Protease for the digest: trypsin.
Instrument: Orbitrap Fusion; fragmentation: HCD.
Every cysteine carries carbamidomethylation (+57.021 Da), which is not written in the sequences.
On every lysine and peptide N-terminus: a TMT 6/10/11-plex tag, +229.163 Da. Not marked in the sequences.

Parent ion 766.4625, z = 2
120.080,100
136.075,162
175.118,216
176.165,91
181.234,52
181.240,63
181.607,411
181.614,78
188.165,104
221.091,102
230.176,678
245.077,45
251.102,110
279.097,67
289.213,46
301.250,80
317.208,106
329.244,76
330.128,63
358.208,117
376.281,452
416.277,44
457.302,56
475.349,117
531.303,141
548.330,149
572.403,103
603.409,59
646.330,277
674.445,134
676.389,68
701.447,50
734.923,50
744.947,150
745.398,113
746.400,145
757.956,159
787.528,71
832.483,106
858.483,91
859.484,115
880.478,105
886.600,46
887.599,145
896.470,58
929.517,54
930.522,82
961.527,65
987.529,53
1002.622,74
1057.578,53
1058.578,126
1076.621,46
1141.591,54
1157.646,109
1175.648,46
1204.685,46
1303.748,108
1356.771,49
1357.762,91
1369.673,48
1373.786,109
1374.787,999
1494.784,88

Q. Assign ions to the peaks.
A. 376.281 y_1, 475.349 y_2, 603.409 y_3, 674.445 y_4, 787.528 y_5, 886.600 y_6, 317.208 b_1, 416.277 b_2, 531.303 b_3, 646.330 b_4, 745.398 b_5, 858.483 b_6, 929.517 b_7, 1057.578 b_8, 289.213 a_1, 757.956 p-NH3^2

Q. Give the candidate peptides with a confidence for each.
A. SVDDVIAQVK, 99%

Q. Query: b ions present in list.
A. b1, b2, b3, b4, b5, b6, b7 and b8.

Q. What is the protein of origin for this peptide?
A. Agmatinase (speB, P60652), residues 208 to 217.